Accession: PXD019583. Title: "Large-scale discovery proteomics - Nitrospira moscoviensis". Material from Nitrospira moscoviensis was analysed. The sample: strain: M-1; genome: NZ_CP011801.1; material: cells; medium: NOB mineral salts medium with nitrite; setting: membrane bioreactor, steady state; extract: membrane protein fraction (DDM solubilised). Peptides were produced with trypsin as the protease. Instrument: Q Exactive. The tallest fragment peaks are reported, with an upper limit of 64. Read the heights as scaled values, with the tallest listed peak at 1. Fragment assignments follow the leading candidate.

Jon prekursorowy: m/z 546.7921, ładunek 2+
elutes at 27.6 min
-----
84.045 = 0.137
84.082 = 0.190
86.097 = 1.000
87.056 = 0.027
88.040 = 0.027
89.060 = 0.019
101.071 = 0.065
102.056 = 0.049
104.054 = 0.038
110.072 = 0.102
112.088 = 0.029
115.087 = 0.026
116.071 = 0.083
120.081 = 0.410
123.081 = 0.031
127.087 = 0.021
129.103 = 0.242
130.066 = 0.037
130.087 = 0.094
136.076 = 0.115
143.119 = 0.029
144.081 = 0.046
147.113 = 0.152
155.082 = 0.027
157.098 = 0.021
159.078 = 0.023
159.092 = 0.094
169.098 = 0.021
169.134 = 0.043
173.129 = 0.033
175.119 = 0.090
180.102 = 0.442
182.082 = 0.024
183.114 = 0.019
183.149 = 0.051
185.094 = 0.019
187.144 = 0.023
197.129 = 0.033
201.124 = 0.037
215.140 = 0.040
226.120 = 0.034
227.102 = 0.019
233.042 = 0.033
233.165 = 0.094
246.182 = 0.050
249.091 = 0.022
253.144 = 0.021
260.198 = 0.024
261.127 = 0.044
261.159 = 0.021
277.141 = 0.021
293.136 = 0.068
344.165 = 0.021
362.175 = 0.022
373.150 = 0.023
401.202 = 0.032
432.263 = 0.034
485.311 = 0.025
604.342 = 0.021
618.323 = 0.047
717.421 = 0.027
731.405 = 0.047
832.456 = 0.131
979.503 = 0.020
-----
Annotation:
- y(1) +K, 147.113
- y(2) +V, 246.182
- y(3) +W, 432.263
- y(5) +AD, 618.323
- y(6) +L, 731.405
- y(7) +T, 832.456
- y(8) +M[Oxidation], 979.503
- b(2) +IM[Oxidation], 261.127
- b(3) +T, 362.175
- y(1)-H2O, 129.103
- y(1)-NH3, 130.087
- b(2)-CH4SO, 197.129
- b(3)-H2O, 344.165
- internal ADW, 373.150
- internal TLAD, 401.202
- K-NH3 immonium, 84.082
- L/I immonium, 86.097
- D immonium, 88.040
- M immonium, 104.054
- W immonium, 159.092
Plausible peptides: {"IM[Oxidation]TLADWVK": 0.99}
Mods: oxidation on M2
Molecular formula: C50H81N11O14S
Mass error: +1.0 ppm
Backbone bonds with an ion: 7 of 8
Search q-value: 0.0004
Source protein: Pyruvate:ferredoxin oxidoreductase delta subunit (PorD) (porD, A0A0K2G8I3)
Residues: 184-192
Species: Nitrospira moscoviensis
Measured neutral mass: 1091.570 Da